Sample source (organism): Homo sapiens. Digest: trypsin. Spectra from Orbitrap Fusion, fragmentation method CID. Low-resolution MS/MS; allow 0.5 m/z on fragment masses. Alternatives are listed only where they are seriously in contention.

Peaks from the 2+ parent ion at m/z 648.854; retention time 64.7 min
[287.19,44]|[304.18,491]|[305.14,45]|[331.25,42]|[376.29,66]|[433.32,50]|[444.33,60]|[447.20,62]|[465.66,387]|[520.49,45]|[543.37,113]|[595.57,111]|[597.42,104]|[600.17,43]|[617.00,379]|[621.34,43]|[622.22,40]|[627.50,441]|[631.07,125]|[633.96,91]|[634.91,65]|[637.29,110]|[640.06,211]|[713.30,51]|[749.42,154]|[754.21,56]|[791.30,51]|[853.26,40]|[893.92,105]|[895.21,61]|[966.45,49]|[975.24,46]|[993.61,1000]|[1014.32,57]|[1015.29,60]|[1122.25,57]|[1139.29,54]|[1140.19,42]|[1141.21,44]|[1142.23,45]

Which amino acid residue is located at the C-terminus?
Arginine, written R.

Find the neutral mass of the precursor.
1295.693 Da = 2 × (m/z − 1.00728).

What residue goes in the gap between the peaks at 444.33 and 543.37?
It works out to 99.04, which fits valine (V) (residue mass 99.07).

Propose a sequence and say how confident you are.
* [TMT6plex]-TLVTFSDER	firm

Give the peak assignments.
- 993.61: b7+
- 304.18: y2+
- 640.06: precursor-H2O++
- 543.37: b3+
- 444.33: b2+
- 754.21: y6+
- 791.30: b5+
- 966.45: y8+
- 287.19: y2-NH3+
- 331.25: b1+
- 853.26: y7+

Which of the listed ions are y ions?
y2, y6, y7 and y8.